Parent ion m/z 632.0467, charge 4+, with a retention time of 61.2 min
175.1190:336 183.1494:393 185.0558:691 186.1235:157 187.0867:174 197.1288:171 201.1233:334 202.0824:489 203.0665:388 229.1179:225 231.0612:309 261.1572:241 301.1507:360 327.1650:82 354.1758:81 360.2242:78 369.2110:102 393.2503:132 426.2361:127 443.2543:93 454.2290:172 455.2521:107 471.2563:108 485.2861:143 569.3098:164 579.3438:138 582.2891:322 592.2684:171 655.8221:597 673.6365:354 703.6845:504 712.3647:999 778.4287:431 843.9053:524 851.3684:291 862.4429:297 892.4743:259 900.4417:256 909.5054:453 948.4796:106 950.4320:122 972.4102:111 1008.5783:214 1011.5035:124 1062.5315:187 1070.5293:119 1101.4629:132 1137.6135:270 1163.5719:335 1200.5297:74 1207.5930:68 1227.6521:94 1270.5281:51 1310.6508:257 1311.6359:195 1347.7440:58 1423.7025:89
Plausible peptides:
* DDWSGSDGKDDPIEVSKDSVFVK | 90%
Elemental formula: C109H165N27O42
Mass error: -1.1 ppm
Explained intensity: 26%
Measured neutral mass: 2524.158 Da
Peak assignments: [(197.1288, "y3++"), (203.0665, "a2"), (231.0612, "b2"), (301.1507, "DGK internal"), (393.2503, "y3"), (455.2521, "y8++"), (569.3098, "y10++"), (579.3438, "y5"), (703.6845, "y20+++"), (892.4743, "y8-NH3"), (909.5054, "y8"), (1008.5783, "y9"), (1011.5035, "y19++"), (1137.6135, "y10"), (1347.7440, "y12")]

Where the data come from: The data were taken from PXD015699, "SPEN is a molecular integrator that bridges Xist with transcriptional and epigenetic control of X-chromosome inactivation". The sample was obtained from Mus musculus. Sample details: material: nuclear extract; extract: GFP-trap immunoprecipitate. Protein cleavage by trypsin. Tandem mass spectra were obtained on Q Exactive HF-X by means of HCD fragmentation.